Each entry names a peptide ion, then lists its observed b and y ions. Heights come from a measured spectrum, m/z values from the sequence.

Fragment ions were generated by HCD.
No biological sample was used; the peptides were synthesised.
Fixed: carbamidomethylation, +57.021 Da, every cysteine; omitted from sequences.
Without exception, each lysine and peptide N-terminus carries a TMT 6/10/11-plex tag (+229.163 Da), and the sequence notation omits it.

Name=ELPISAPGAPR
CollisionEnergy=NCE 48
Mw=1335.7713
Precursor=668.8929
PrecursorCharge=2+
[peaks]
(359.213 100) (b1)
(472.297 35) (b2)
(175.119 19) (y1)
(272.172 19) (y2)
(497.283 12) (y5)
(865.489 8) (y9)
(569.350 6) (b3)
(682.434 6) (b4)
(769.466 6) (b5)
(343.209 4) (y3)
(655.352 4) (y7)
(568.320 3) (y6)
(978.573 3) (y10)
(400.230 2) (y4)
(768.436 2) (y8)
(840.503 2) (b6)
//

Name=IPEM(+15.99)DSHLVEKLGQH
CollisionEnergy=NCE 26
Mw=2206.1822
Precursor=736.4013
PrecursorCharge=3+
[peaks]
(156.077 100) (y1)
(528.255 58) (b7^2)
(688.896 58) (y10^2)
(932.975 54) (y14^2)
(343.254 50) (b1)
(1026.564 46) (b14^2)
(584.797 42) (b8^2)
(634.331 38) (b9^2)
(934.024 38) (b12^2)
(877.482 33) (b11^2)
(1039.610 29) (y7)
(341.157 25) (y3)
(940.541 25) (y6)
(698.853 21) (b10^2)
(831.412 21) (b5)
(454.241 17) (y4)
(811.499 17) (y5)
(576.851 12) (y8^2)
(645.380 12) (y9^2)
(962.534 12) (b13^2)
(520.309 8) (y7^2)
(918.444 8) (b6)
//

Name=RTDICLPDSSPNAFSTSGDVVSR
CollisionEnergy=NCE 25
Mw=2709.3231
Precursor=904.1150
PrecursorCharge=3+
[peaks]
(600.816 100) (b8^2)
(687.848 67) (b10^2)
(828.914 67) (b13^2)
(668.828 50) (y13^2)
(902.448 50) (b14^2)
(907.448 50) (y9)
(494.776 33) (b6^2)
(793.396 33) (b12^2)
(861.900 33) (y17^2)
(1054.516 33) (y10)
(1336.649 33) (y13)
(1374.688 33) (b10)
(301.677 17) (b3^2)
(460.288 17) (y4)
(644.332 17) (b9^2)
(719.368 17) (y7)
(820.416 17) (y8)
(945.964 17) (b15^2)
(988.545 17) (b6)
(1126.029 17) (b19^2)
(1510.713 17) (y15)
//

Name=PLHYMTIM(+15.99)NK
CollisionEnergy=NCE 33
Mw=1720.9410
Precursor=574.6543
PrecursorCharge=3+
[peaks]
(577.366 100) (b3)
(370.718 93) (b4^2)
(289.187 85) (b3^2)
(490.319 68) (y2)
(637.354 57) (y3)
(376.276 51) (y1)
(486.762 42) (b6^2)
(436.239 35) (b5^2)
(440.307 35) (b2)
(851.486 23) (y5)
(750.438 22) (y4)
(740.429 20) (b4)
(319.181 16) (y3^2)
(871.470 15) (b5)
(543.304 11) (b7^2)
(616.822 8) (b8^2)
(375.723 7) (y4^2)
(972.517 5) (b6)
//

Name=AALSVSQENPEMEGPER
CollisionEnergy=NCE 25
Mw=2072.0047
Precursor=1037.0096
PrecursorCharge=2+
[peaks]
(458.236 100) (y4)
(485.328 79) (b3)
(671.429 61) (b5)
(572.361 43) (b4)
(1015.562 42) (b8)
(1129.605 41) (b9)
(944.414 37) (y8)
(1058.457 37) (y9)
(301.207 36) (b1)
(718.319 35) (y6)
(372.244 33) (b2)
(175.119 26) (y1)
(758.461 16) (b6)
(587.278 15) (y5)
(886.520 14) (b7)
(1402.590 11) (y12)
//

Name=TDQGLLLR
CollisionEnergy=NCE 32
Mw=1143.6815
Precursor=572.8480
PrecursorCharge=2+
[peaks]
(699.451 100) (y6)
(446.245 97) (b2)
(857.493 84) (b6)
(175.119 81) (y1)
(744.409 70) (b5)
(970.577 43) (b7)
(631.325 30) (b4)
(814.478 16) (y7)
(331.218 10) (b1)
(571.393 8) (y5)
(574.303 8) (b3)
(288.203 5) (y2)
(401.287 5) (y3)
//

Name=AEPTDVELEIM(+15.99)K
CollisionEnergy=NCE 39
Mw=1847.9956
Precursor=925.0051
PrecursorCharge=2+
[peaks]
(430.250 100) (b2)
(743.377 52) (b5)
(301.207 50) (b1)
(376.276 35) (y1)
(971.488 13) (b7)
(1213.615 10) (b9)
(842.446 9) (b6)
(523.311 5) (y2)
(1084.572 5) (b8)
(527.303 4) (b3)
(628.350 4) (b4)
(636.395 4) (y3)
(1326.699 3) (b10)
(765.438 2) (y4)
(878.522 1) (y5)
//